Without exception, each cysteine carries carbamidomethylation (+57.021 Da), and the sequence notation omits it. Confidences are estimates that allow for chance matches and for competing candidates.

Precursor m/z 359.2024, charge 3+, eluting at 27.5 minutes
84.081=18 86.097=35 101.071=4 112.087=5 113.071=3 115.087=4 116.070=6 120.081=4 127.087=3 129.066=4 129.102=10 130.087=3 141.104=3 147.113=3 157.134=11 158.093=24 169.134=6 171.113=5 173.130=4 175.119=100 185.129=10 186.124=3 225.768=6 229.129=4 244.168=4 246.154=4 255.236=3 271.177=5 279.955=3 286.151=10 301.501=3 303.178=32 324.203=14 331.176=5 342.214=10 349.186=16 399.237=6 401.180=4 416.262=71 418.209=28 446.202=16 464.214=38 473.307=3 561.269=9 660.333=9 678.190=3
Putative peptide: KGYDPVLGAR, probability 0.99
Mods: none
Elemental formula: C48H78N14O14
Calculated monoisotopic mass: 1074.5822 Da
Mass error: +2.9 ppm
Cleavages seen: 8 of 9
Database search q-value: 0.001
Taxon: Streptomyces peucetius
Observed mass: 1074.585 Da
Fragment annotation:
mz,ion
84.081,imm K-NH3
86.097,imm L/I
101.071,internal GA-CO
112.087,imm R-NH3
129.066,internal GA
158.093,y1-NH3
171.113,internal LG
175.119,y1
186.124,b2
229.129,y2-NH3
246.154,y2
286.151,y3-NH3
303.178,y3
331.176,b3-H2O
349.186,b3
399.237,y4-NH3
416.262,y4
446.202,b4-H2O
464.214,b4
561.269,b5
660.333,b6

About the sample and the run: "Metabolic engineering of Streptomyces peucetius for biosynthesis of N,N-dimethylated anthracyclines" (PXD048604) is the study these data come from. The sample comes from Streptomyces peucetius subsp. caesius. The digest was prepared with trypsin. The mass spectrometer used was Q Exactive HF, with HCD as the fragmentation method.